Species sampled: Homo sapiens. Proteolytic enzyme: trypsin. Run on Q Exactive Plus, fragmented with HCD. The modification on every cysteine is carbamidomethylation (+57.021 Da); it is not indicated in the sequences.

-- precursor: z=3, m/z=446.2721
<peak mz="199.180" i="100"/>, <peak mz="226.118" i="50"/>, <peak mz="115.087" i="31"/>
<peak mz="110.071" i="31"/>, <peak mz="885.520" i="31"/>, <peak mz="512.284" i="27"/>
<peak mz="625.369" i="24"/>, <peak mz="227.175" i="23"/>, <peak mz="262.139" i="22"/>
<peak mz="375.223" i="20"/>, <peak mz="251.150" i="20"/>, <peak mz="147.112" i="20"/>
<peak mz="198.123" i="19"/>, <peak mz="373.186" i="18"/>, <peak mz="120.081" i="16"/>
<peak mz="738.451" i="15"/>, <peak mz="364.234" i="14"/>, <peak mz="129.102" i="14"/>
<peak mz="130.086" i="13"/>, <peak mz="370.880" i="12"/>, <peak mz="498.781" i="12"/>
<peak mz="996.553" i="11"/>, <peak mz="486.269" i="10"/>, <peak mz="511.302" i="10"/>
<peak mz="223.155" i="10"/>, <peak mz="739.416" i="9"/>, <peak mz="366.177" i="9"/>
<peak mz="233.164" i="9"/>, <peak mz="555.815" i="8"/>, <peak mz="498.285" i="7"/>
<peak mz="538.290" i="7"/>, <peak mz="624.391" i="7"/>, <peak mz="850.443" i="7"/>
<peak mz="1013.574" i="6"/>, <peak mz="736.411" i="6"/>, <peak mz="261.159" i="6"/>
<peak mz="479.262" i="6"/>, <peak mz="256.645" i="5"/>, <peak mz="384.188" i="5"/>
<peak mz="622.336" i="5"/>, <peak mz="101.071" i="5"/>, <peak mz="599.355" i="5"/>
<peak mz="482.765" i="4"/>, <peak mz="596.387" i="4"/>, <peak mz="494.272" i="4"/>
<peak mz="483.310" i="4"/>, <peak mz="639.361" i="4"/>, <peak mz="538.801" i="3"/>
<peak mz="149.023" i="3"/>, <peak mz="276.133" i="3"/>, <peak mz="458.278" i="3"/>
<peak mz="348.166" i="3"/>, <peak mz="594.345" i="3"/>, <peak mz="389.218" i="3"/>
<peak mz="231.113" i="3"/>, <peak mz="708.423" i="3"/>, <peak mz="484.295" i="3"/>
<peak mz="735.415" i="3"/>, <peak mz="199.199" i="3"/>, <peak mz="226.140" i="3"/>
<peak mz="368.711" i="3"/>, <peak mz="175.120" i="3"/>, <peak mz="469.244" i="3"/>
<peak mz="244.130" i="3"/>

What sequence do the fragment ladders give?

The precursor at m/z 446.2721 with charge 3+ has a neutral mass of 1335.794 Da.

From a start of water plus a proton (19.018), the y ions read from the C-terminal end:
y1 147.112: +128.094 = K
y2 262.139: +115.027 = D
y3 375.223: +113.084 = L/I
y4 512.284: +137.061 = H
y5 625.369: +113.085 = L/I
y6 738.451: +113.082 = L/I
y7 885.520: +147.069 = F
y8 1013.574: +128.054 = Q
From the final y ion to the full peptide (MH+): 323.23 = a gap (residues unknown)

b series | from N-terminus | start H+ (1.007):
b2 227.175: +226.168 = possibly L/I + L/I
b? 599.355: +372.180 = a gap (residues unknown)

Joining the ladders at b 227.175 and y 1013.574: 97.06 = P

Reading, N- to C-terminus: <226.168>PQFLLHLDK (unresolved stretches are given as masses). L is written for L/I.

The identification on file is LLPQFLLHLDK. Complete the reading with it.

- LL: calculated 226.168, observed 226.168
The peptide's calculated mass is 1335.791 Da.

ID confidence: 99%
Annotated peaks: 199.180 = a2, 226.118 = internal PQ, 110.071 = immonium H, 885.520 = y7, 512.284 = y4, 625.369 = y5, 227.175 = b2, 262.139 = y2, 375.223 = y3, 251.150 = internal LH, 147.112 = y1, 198.123 = internal PQ-CO, 373.186 = internal PQF, 120.081 = immonium F, 738.451 = y6, 364.234 = internal LLH, 129.102 = y1-H2O, 130.086 = y1-NH3, 370.880 = y9+++, 498.781 = y8-NH3++, 996.553 = y8-NH3, 486.269 = internal LPQF, 511.302 = internal FLLH, 223.155 = internal LH-CO, 366.177 = internal HLD, 233.164 = internal FL-CO, 555.815 = y9++, 498.285 = y8-H2O++, 1013.574 = y8, 736.411 = internal PQFLLH, 261.159 = internal FL, 479.262 = internal LHLD, 256.645 = y4++, 101.071 = immonium Q, 599.355 = b5, 494.272 = y4-H2O, 276.133 = internal QF, 389.218 = internal QFL, 244.130 = y2-H2O